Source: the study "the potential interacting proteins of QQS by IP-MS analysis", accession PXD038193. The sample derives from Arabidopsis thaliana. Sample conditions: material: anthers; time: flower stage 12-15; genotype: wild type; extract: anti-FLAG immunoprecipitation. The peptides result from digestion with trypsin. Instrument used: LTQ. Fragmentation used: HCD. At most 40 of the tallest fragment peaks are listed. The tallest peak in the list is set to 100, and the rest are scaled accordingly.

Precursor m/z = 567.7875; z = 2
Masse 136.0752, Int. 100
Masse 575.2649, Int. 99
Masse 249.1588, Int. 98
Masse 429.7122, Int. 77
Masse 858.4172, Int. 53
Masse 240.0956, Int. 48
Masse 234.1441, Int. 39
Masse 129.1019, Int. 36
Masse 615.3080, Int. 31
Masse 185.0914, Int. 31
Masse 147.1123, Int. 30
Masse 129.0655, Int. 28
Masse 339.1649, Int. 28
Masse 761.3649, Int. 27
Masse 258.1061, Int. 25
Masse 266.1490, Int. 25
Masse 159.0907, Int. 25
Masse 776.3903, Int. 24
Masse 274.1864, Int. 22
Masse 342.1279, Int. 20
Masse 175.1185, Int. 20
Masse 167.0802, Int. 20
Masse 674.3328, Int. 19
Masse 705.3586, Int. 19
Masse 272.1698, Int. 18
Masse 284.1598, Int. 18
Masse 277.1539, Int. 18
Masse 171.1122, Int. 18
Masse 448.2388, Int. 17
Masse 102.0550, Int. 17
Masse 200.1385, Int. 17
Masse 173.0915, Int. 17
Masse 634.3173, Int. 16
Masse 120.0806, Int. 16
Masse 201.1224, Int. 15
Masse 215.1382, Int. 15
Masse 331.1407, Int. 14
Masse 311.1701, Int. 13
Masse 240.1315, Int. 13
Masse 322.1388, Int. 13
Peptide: LYPSVPEDSK
Posterior probability: 99%
Mods: none | Precursor error: -0.0 ppm | Matched intensity: 61% | Bond coverage: 6 of 9 | Measured neutral mass: 1133.560 Da | Residues whose order the peaks leave open: L1-Y2, P6-D8
Ion assignments: Imm-Y (136.0752); y5 (575.2649); a2 (249.1588); y8²⁺ (429.7122); y8 (858.4172); y2 (234.1441); y1-H2O (129.1019); int. PS (185.0914); y1 (147.1123); y7 (761.3649); int. PSV-H2O (266.1490); int. PED (342.1279); int. PS-H2O (167.0802); y6 (674.3328); int. PSV (284.1598); b2 (277.1539); Imm-E (102.0550)